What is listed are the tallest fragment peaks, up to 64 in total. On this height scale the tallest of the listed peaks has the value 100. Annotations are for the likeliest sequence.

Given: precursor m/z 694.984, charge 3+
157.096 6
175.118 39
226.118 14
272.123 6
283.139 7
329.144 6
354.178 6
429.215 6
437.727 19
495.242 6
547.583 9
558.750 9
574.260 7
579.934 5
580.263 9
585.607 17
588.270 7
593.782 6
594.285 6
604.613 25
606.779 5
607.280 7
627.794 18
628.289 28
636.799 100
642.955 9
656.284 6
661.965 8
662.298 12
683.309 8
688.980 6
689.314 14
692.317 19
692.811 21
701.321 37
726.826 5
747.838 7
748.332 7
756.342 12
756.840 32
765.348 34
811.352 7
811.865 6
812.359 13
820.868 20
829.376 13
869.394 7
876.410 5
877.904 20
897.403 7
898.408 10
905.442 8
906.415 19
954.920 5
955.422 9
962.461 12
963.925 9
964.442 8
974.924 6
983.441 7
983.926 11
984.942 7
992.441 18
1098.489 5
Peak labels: y1 +R = 175.118 | y6++ = 437.727 | y7++ +D = 495.242 | y9++ +GE = 588.270 | y10++ +P = 636.799 | y11++ +E = 701.321 | y12++ +Q = 765.348 | y13++ +Q = 829.376 | y14++ +P = 877.904 | y15++ +G = 906.415 | y15+++ = 604.613 | y16++ +D = 963.925 | y16+++ = 642.955 | y17++ +G = 992.441 | y17+++ = 661.965 | b2 +VG = 157.096 | b3 +D = 272.123 | b4 +G = 329.144 | b8 = 811.352 | b17++ = 954.920 | y6-NH3++ = 429.215 | y10-H2O++ = 627.794 | y10-NH3++ = 628.289 | y11-H2O++ = 692.317 | y11-NH3++ = 692.811 | y12-H2O++ = 756.342 | y12-NH3++ = 756.840 | y13-NH3++ = 820.868 | y14-NH3++ = 869.394 | y15-H2O++ = 897.403 | y16-NH3++ = 955.422 | y17-H2O++ = 983.441 | y17-NH3++ = 983.926 | parent-H2O+++ = 688.980 | parent-NH3+++ = 689.314 | int(PQ) = 226.118 | int(GPQ) = 283.139 | int(PQQ) = 354.178 | y17+++ isotope = 662.298
Match: VGDGPQQEPGEDEERRER (99%)
Mods: none
Monoisotopic mass: 2081.9362 Da
Explained intensity: 77%
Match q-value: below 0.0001
Protein's organism: Homo sapiens
Observed mass: 2081.930 Da

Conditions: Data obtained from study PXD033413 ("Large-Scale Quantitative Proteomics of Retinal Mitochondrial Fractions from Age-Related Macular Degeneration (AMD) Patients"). Sample from Homo sapiens. Experimental condition: material: retinal pigment epithelium, organelle-enriched fraction; clinical group: early AMD (Minnesota Grading System stage 2). Proteins were cut into peptides with trypsin. MS instrument: Orbitrap Fusion Lumos.